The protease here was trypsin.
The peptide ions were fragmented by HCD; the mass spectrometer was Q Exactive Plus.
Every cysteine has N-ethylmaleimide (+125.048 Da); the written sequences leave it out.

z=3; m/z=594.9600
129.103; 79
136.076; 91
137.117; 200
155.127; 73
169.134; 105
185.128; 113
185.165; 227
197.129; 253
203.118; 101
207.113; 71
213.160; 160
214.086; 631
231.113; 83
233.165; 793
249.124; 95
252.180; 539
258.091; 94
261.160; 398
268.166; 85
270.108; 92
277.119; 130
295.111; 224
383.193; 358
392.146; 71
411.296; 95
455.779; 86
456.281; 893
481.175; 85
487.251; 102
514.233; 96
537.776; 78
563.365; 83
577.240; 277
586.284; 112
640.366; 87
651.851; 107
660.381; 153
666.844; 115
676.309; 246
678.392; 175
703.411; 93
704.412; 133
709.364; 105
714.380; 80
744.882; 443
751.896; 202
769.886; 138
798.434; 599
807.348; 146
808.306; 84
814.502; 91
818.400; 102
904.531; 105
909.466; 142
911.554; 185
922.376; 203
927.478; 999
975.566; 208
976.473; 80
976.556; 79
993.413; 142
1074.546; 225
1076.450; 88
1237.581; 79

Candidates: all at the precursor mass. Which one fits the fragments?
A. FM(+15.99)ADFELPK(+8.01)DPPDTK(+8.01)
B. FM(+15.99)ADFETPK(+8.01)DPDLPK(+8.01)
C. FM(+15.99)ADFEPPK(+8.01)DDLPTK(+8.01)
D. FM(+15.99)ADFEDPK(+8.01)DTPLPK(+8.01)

D, i.e. FM(+15.99)ADFEDPK(+8.01)DTPLPK(+8.01). Matched b and y ions per candidate: 7 for A, 8 for B, 7 for C and 13 for D.

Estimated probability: 0.99
Fragment assignments:
y1	155.127
y2	252.180
y5	563.365
y6	678.392
y7	814.502
y8	911.554
y8++	456.281
y11++	651.851
y12++	709.364
y13++	744.882
y14++	818.400
b2	295.111
b4	481.175
y1-H2O	137.117
y6-H2O	660.381
b2-CH4SO	231.113
DFE internal	392.146